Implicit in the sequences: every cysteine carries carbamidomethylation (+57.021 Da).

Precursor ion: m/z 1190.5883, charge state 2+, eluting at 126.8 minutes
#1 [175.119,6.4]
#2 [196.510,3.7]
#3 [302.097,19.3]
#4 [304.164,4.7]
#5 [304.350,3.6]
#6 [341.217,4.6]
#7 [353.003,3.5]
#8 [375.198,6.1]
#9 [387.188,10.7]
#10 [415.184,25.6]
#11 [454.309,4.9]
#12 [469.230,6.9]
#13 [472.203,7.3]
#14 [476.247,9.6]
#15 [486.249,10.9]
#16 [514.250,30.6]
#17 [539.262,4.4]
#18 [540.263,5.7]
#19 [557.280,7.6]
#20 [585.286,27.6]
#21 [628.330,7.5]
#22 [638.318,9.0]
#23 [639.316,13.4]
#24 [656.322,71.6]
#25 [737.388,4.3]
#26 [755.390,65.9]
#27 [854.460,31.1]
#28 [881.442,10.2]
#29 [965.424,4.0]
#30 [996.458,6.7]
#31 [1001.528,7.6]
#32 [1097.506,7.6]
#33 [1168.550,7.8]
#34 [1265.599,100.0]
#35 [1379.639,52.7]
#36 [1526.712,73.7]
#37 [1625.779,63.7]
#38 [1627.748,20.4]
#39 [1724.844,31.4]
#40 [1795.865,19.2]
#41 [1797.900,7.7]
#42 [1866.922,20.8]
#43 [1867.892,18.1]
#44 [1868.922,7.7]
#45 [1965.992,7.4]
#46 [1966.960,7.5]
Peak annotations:
- y1, 175.119
- b3, 302.097
- y2, 304.164
- int VAAV, 341.217
- y3, 375.198
- a4, 387.188
- b4, 415.184
- y4, 476.247
- b5, 514.250
- b6, 585.286
- a7, 628.330
- b7-H2O, 638.318
- y5, 639.316
- b7, 656.322
- b8-H2O, 737.388
- b8, 755.390
- b9, 854.460
- y7, 881.442
- y8, 996.458
- b10, 1001.528
- y9, 1097.506
- y10, 1168.550
- y11, 1265.599
- y12, 1379.639
- y13, 1526.712
- y14, 1625.779
- y15, 1724.844
- y16, 1795.865
- y17, 1866.922
- y18, 1965.992
ID: N[+0.9840]GEIVAAVVFNPATDELYTAER [99%]
Calculated mass: 2379.1594 Da; Error: +1.1 ppm; Intensity explained: 86%; Bond coverage: 18 of 21; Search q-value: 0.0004; Precursor neutral mass: 2379.162 Da

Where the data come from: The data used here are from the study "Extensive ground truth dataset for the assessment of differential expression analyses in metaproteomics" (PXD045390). Protein digestion was performed with trypsin. Instrument: Orbitrap Exploris 480 (fragmentation by HCD).